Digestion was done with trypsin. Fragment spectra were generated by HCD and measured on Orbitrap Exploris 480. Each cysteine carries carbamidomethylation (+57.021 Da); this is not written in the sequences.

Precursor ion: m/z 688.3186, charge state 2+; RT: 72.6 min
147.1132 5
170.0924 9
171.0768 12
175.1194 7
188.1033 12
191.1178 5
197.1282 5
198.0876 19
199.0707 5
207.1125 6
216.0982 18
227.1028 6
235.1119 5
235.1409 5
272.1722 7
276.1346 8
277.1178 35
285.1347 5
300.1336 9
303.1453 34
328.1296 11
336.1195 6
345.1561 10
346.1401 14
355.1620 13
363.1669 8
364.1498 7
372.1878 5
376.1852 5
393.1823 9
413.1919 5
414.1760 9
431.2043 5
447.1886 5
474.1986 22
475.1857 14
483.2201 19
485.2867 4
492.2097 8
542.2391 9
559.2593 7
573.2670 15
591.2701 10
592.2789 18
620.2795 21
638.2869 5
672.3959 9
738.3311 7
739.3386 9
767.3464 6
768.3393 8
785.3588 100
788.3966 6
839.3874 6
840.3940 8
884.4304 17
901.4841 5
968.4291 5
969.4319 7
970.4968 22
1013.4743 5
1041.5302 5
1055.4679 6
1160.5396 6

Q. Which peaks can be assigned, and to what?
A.
303.15: y2 +HF
431.20: y3 +Q
559.26: y4 +Q
785.36: y6 +PE
393.18: y6++
884.43: y7 +V
1013.47: y8 +E
1160.54: y9 +F
216.10: b2 +QS
363.17: b3 +F
492.21: b4 +E
285.13: y2-H2O
413.19: y3-H2O
414.18: y3-NH3
542.24: y4-NH3
767.35: y6-H2O
768.34: y6-NH3
198.09: b2-H2O
199.07: b2-NH3
345.16: b3-H2O
346.14: b3-NH3
474.20: b4-H2O
475.19: b4-NH3
573.27: b5-H2O
188.10: a2
197.13: int(VP)
227.10: int(PE)
277.12: int(FE)
355.16: int(PEQ)
364.15: int(SFE)
376.19: int(FEV)
483.22: int(PEQQ)
620.28: int(PEQQH)

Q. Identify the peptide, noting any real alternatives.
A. QSFEVPEQQHF
Posterior probability: 0.99

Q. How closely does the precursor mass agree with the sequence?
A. A theoretical m/z of 688.3175 puts the error at +1.6 ppm.

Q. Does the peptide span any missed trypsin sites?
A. No missed sites.

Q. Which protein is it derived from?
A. Egg-specific protein (693022, Q17219), residues 522 to 532.

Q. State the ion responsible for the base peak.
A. The peak at m/z 785.3588 is the ion y6, which here means the last 6 residues (PEQQHF), charge 1+.